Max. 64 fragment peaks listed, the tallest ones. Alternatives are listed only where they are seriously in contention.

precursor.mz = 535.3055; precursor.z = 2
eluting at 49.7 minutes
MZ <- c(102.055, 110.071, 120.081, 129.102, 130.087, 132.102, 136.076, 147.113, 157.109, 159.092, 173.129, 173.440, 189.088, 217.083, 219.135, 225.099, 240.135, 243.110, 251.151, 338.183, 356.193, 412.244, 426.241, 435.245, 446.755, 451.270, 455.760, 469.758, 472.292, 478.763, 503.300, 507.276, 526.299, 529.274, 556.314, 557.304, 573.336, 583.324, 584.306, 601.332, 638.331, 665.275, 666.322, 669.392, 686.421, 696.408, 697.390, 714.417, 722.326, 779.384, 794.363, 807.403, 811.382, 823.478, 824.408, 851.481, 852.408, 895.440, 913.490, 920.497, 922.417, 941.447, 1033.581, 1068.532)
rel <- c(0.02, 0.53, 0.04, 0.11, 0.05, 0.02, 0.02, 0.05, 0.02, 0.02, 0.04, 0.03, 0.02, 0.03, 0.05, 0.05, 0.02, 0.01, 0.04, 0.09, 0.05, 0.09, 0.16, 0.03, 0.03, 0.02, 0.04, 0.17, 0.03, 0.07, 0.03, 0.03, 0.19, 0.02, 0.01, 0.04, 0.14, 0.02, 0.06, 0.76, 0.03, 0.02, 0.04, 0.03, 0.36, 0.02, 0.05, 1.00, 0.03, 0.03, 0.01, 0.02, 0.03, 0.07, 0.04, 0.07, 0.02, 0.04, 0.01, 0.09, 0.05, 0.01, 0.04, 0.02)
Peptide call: RTITELHSI
Assignment confidence: 99%
Elemental formula: C46H80N14O15 | Bonds covered: 5 of 8 | Precursor neutral mass: 1068.596 Da | Stretches of unproven order: R1-T4
Identified fragments:
102.055: imm. E
110.071: imm. H
132.102: y1
219.135: y2
225.099: int(HS)
251.151: int(LH)
338.183: y3-H2O
356.193: y3
426.241: b7²⁺
451.270: y4-H2O
469.758: b8²⁺
472.292: b4
526.299: p-H2O²⁺
573.336: a5
583.324: b5-H2O
584.306: b5-NH3
601.332: b5
686.421: a6
696.408: b6-H2O
697.390: b6-NH3
714.417: b6
823.478: a7
851.481: b7
920.497: b8-H2O

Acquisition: Source organism: Homo sapiens. HLA class I immunopeptidome of a patient-derived epithelioid mesothelioma cell line, explored to find candidate tumor antigens (cancer testis antigens, endogenous retrovirus-derived and modified peptides) for vaccines. HLA-I peptides were immunoprecipitated from one cell line and fractionated into 10 pooled RP-HPLC fractions, each analysed by LC-MS/MS. Peptides analyzed as is, no protease digest. Instrument: Orbitrap Fusion.